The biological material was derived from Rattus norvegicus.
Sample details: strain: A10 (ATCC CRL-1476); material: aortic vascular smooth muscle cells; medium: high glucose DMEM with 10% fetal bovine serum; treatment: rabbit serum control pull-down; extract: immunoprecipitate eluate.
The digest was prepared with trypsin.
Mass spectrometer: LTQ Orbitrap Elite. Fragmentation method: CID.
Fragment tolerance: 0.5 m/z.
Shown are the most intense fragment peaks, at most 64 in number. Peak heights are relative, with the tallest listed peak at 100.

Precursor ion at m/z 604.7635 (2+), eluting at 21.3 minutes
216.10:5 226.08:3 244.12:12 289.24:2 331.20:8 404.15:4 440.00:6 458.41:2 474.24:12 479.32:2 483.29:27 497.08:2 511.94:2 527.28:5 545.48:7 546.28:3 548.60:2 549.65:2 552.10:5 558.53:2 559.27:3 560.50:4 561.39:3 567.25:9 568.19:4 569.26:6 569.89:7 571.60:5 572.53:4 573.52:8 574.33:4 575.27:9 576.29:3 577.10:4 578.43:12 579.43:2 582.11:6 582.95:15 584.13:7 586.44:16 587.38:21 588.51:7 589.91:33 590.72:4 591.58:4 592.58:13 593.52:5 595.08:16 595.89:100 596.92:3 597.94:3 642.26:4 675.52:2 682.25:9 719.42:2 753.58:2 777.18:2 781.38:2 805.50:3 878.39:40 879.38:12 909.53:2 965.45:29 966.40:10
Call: [Carbamidomethyl]-GESPVDYDGGR
Confidence: 0.45
Not ruled out: GE[Carbamidomethyl]SPVDYDGGR, 0.30; none of these, 0.25
The doubt is over which residue is modified.
Peak labels (first sequence): a2+ = 216.10, b2-H2O+ = 226.08, b2+ = 244.12, y3+ = 289.24, b3+ = 331.20, y4+ = 404.15, y9-H2O++ = 474.24, y9++ = 483.29, b5+ = 527.28, y5+ = 567.25, y5+ 13C = 568.19, precursor-H2O++ = 595.89, b6+ = 642.26, y6+ = 682.25, y7+ = 781.38, y8+ = 878.39, y8+ 13C = 879.38, y9+ = 965.45, y9+ 13C = 966.40